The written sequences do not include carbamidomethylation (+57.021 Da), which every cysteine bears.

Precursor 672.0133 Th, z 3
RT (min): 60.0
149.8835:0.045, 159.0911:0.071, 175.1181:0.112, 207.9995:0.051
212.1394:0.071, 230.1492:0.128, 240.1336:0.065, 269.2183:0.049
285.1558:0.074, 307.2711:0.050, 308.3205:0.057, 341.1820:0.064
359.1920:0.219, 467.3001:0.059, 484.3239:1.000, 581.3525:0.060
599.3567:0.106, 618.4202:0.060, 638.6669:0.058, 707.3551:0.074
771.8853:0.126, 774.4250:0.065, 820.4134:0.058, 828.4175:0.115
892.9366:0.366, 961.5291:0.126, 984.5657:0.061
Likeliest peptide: TKEIENEWEQKDPLVR 99%
Formula: C88H140N24O30
Calculated monoisotopic mass: 2013.0167 Da
Mass error: +0.7 ppm
Backbone bonds with an ion: 8 of 15
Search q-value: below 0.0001
Organism: Bacillus subtilis
Stretches of unproven order: T1-K2, N6-W8, E9-K11, P13-V15
Peak labels:
149.8835:0.045 ?, 159.0911:0.071 imm. W, 175.1181:0.112 y1, 207.9995:0.051 ?
212.1394:0.071 b2-H2O, 230.1492:0.128 b2, 240.1336:0.065 ?, 269.2183:0.049 ?
285.1558:0.074 ?, 307.2711:0.050 ?, 308.3205:0.057 ?, 341.1820:0.064 b3-H2O
359.1920:0.219 b3, 467.3001:0.059 y4-NH3, 484.3239:1.000 y4, 581.3525:0.060 ?
599.3567:0.106 y5, 618.4202:0.060 ?, 638.6669:0.058 ?, 707.3551:0.074 y11²⁺
771.8853:0.126 y12²⁺, 774.4250:0.065 ?, 820.4134:0.058 ?, 828.4175:0.115 y13²⁺
892.9366:0.366 y14²⁺, 961.5291:0.126 ?, 984.5657:0.061 y8

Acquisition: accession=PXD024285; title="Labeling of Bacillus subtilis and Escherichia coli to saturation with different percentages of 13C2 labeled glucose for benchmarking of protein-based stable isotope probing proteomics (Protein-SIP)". Organisms in this study: Escherichia coli and Bacillus subtilis subsp. subtilis 6051-HGW. Protease for the digest: trypsin. Mass spectrometer: Q Exactive Plus. Fragmentation method: HCD.